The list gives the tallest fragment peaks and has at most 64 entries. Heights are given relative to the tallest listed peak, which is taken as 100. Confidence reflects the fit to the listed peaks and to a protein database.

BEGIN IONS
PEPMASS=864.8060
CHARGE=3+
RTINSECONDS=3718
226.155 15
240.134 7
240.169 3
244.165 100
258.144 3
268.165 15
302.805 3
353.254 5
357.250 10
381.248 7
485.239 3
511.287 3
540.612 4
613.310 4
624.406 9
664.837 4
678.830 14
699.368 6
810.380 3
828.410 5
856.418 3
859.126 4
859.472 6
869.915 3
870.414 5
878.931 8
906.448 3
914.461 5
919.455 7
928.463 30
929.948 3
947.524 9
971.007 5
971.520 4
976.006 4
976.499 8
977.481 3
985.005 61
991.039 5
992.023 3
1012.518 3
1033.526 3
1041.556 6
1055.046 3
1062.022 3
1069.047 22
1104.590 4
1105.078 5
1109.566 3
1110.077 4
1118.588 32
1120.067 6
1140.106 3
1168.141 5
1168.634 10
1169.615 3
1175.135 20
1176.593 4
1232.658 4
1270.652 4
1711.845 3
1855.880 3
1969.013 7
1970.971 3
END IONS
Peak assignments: 244.165: y2+ +PK, 357.250: y3+ +I, 624.406: y6+ +PAV, 947.524: y17++, 991.039: y18++ +S, 1041.556: y19++ +T, 1168.141: y22++ +GPV, 1232.658: y23++ +E, 258.144: b2+ +KE, 511.287: b5+ +GPV, 699.368: b7+ +TS, 828.410: b15++, 878.931: b16++ +T, 928.463: b17++ +V, 1969.013: b18+ +I, 985.005: b18++, 1033.526: b19++ +P, 1069.047: b20++ +A, 1118.588: b21++ +V, 1175.135: b22++ +I, 226.155: y2-H2O+, 240.134: b2-H2O+, 869.915: b16-H2O++, 870.414: b16-NH3++, 919.455: b17-H2O++, 976.006: b18-H2O++, 976.499: b18-NH3++, 1109.566: b21-H2O++, 1110.077: b21-NH3++, 859.126: precursor-NH3+++, 268.165: int. PAV, 381.248: int. VIPA, 613.310: int. PPFRD, 1168.634: y22++ iso1
Peptide: KEGPVTSPPFRDSEQTVIPAVIPK
How sure: 99%
Modified residues: none; Elemental formula: C117H190N30O36; Monoisotopic mass: 2591.3959 Da; Mass error: +0.1 ppm; Explained intensity: 79%; Cleavages seen: 13 of 23; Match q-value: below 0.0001; Source protein: Serine/threonine-protein kinase WNK1 (Wnk1, P83741); Precursor neutral mass: 2591.396 Da

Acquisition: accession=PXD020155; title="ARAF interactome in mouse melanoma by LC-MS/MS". The sample originates from Mus musculus. Sample details: strain: NRAS-mutated mouse melanoma cells; material: cultured melanoma cells; medium: HAM F-12 with 10% fetal bovine serum; extract: anti-ARAF immunoprecipitation, on-bead tryptic digest. The digestion used trypsin. For these measurements the instrument was Q Exactive HF-X and fragmentation was done by HCD.